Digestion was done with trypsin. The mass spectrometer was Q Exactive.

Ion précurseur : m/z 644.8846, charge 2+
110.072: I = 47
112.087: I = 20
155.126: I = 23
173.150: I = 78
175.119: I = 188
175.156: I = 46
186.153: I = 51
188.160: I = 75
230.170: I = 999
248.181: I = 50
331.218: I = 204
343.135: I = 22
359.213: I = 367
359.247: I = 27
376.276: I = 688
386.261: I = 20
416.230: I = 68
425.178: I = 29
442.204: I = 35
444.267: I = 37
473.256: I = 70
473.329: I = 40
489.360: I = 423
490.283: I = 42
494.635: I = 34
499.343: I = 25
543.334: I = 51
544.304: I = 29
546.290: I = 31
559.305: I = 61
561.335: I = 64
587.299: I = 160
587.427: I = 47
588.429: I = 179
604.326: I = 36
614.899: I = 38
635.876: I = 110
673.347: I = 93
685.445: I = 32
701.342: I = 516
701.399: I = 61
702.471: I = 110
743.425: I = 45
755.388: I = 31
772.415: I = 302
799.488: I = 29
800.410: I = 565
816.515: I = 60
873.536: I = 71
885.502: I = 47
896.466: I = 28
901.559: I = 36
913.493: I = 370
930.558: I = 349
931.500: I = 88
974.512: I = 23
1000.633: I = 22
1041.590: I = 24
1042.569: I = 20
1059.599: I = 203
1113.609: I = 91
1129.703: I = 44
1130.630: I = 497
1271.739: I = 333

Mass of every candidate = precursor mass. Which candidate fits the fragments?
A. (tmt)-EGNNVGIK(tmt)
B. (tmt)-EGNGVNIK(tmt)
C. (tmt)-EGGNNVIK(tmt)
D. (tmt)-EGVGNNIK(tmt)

Candidate C, (tmt)-EGGNNVIK(tmt).

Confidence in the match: near certain
Peak annotations: whole tag at 230.170, a1 at 331.218, internal GGNN at 343.135, b1 at 359.213, y1-NH3 at 359.247, y1 at 376.276, b2 at 416.230, b3 at 473.256, y2 at 489.360, a4 at 559.305, b4 at 587.299, y3 at 588.429, prec-H2O^2 at 635.876, a5 at 673.347, y4-NH3 at 685.445, b5 at 701.342, y4 at 702.471, a6 at 772.415, y5-NH3 at 799.488, b6 at 800.410, y5 at 816.515, y6 at 873.536, a7 at 885.502, b7-NH3 at 896.466, b7 at 913.493, y7 at 930.558